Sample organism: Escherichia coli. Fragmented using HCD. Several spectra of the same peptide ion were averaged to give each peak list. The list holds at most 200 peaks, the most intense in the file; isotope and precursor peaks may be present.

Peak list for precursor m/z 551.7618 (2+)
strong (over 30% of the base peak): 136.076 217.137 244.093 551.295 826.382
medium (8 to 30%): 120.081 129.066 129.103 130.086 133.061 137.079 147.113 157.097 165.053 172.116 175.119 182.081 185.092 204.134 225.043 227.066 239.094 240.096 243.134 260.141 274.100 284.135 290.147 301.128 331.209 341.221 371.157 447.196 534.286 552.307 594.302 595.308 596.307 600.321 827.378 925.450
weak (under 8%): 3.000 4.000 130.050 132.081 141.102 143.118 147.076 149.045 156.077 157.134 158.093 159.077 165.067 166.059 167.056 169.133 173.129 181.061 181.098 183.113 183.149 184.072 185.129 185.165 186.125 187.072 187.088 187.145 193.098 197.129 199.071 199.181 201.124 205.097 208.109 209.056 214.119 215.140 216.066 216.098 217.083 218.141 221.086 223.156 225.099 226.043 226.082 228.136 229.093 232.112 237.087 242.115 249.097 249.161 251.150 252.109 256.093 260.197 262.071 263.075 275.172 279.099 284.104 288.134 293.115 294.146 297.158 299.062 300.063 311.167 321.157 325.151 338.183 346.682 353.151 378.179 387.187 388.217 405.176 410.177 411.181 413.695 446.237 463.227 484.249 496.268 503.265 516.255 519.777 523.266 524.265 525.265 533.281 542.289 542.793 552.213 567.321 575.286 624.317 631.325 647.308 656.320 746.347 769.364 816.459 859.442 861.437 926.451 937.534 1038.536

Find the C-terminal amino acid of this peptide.
Glutamine, written Q.

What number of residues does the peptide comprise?
9 residues.

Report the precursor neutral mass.
1101.509 Da. Working: subtract the proton mass 1.00728 from the m/z, then multiply by 2.

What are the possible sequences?
DQIDAIYHQ
ID confidence: 0.99

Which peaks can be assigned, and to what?
ion	m/z
y1-H2O+	129.066
y1-NH3+	130.050
immonium Y	136.076
immonium Y isotope	137.079
y1+	147.076
a2+	216.098
b2-H2O+	226.082
b2-NH3+	227.066
b2+	244.093
y2+	284.135
y3+	447.196
y5+	631.325
b6+	656.320
y6+	746.347

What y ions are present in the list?
y1, y2, y3, y5 and y6.

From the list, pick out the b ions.
b2 and b6.

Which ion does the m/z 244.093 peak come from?
m/z 244.093 is labelled b2+, which refers to the first 2 residues (DQ), charge 1+.

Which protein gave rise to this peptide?
Phosphoenolpyruvate synthase regulatory protein (ppsR, P0A8A4), residues 54 to 62.